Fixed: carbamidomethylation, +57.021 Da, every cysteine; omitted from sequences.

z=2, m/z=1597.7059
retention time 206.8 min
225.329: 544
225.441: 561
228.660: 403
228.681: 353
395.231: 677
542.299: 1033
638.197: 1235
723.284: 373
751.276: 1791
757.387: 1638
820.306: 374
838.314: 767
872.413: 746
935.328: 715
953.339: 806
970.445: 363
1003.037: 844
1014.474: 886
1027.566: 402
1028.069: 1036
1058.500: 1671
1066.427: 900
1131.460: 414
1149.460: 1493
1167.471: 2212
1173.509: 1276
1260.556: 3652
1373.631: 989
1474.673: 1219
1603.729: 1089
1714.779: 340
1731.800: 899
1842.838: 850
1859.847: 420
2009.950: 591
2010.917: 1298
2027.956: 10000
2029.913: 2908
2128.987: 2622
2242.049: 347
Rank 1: DEYDDLSDLTPAQQETLSDWDSQFTFK
Confidence: 0.99
Formula: C140H200N32O54
Theoretical neutral mass: 3193.3888 Da
Precursor error: +2.7 ppm
Matched intensity: 85%
Bond coverage: 18 of 26
Protein: Membrane-associated progesterone receptor component 1 (Pgrmc1, O55022)
Protein positions: 137-163
Measured neutral mass: 3193.397 Da
Residues whose order the peaks leave open: D1-D5, P11-A12, S22-Q23, T25-K27
Peaks accounted for:
| m/z | ion |
|---|---|
| 395.231 | y3+ |
| 542.299 | y4+ |
| 638.197 | b5+ |
| 723.284 | a6+ |
| 751.276 | b6+ |
| 757.387 | y6+ |
| 820.306 | b7-H2O+ |
| 838.314 | b7+ |
| 872.413 | y7+ |
| 935.328 | b8-H2O+ |
| 953.339 | b8+ |
| 1014.474 | y17++ |
| 1058.500 | y8+ |
| 1066.427 | b9+ |
| 1149.460 | b10-H2O+ |
| 1167.471 | b10+ |
| 1173.509 | y9+ |
| 1260.556 | y10+ |
| 1373.631 | y11+ |
| 1474.673 | y12+ |
| 1603.729 | y13+ |
| 1714.779 | y14-NH3+ |
| 1731.800 | y14+ |
| 1842.838 | y15-NH3+ |
| 1859.847 | y15+ |
| 2009.950 | y17-H2O+ |
| 2010.917 | y17-NH3+ |
| 2027.956 | y17+ |
| 2128.987 | y18+ |
| 2242.049 | y19+ |

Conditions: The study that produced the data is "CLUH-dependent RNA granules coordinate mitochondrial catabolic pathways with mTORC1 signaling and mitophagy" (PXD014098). The specimen is from Mus musculus. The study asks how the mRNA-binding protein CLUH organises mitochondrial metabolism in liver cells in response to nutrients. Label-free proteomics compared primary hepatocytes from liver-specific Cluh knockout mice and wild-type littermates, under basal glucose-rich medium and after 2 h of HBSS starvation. Experimental condition: material: primary hepatocytes; genotype: liver-specific Cluh knockout. enzyme=trypsin. Data were collected with HCD fragmentation on Q Exactive.